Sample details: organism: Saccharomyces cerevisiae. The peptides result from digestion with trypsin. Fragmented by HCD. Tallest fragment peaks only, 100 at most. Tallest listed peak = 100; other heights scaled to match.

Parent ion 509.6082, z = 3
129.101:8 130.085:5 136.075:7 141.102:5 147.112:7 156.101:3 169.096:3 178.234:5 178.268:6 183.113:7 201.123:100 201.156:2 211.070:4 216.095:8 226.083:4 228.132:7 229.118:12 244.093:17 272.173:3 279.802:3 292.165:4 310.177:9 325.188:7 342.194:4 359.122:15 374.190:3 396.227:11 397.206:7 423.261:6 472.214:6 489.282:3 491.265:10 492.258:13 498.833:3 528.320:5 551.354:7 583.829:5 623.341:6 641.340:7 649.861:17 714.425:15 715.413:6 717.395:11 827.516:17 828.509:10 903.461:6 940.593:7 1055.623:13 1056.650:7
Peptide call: DINEDILYKIYK
Conf.: near certain, 99%
Modified residues: none; Theoretical neutral mass: 1525.8028 Da; Error: -0.0 ppm; Matched intensity: 64%; Bonds covered: 9 of 11; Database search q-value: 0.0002; Neutral mass: 1525.803 Da
Fragment matches: 201.123 (a2) | 827.516 (y6) | 649.861 (y10²⁺) | 244.093 (internal NE) | 359.122 (internal NED) | 714.425 (y5) | 1055.623 (y8) | 229.118 (b2) | 310.177 (y2) | 129.101 (y1-H2O) | 551.354 (y4) | 147.112 (y1) | 136.075 (imm(Y)) | 641.340 (y10-NH3²⁺) | 940.593 (y7) | 472.214 (b4) | 423.261 (y3) | 130.085 (y1-NH3) | 583.829 (y9-H2O²⁺) | 528.320 (y8²⁺) | 226.083 (internal NE-H2O) | 292.165 (y2-H2O)